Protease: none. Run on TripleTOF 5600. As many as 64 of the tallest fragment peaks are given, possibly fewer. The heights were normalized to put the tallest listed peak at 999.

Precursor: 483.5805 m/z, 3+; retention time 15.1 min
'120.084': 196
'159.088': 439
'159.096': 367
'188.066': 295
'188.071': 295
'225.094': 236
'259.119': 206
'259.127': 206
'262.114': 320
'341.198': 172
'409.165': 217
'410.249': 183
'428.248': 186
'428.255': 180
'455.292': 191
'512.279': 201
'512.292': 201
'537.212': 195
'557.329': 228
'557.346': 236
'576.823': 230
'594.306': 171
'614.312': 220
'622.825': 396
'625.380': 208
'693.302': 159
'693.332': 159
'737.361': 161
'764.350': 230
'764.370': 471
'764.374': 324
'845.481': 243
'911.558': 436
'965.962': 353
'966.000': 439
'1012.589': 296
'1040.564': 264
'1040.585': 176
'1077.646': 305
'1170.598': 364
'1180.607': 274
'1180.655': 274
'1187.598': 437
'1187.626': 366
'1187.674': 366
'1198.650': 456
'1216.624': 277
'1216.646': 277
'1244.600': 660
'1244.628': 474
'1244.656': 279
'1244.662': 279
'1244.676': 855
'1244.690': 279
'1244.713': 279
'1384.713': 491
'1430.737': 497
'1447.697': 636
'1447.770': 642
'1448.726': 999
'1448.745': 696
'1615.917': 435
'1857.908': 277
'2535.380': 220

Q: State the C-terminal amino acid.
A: W, that is, tryptophan.

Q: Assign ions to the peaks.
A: 262.114 [y2 +GW] | 409.165 [y3 +M(ox)] | 537.212 [y4 +Q] | 693.302 [y5 +R] | 764.350 [y6 +A] | 557.329 [b4] | 1040.585 [b8] | 1187.598 [b9 +M(ox)] | 594.306 [b9++] | 1244.628 [b10 +G] | 622.825 [b10++] | 512.279 [b8-NH3++] | 1170.598 [b9-NH3] | 614.312 [b10-NH3++] | 1012.589 [a8] | 1216.646 [a10] | 1448.726 [precursor]

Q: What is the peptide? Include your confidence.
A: RLWTQARQM(ox)GW
Est. probability: 99%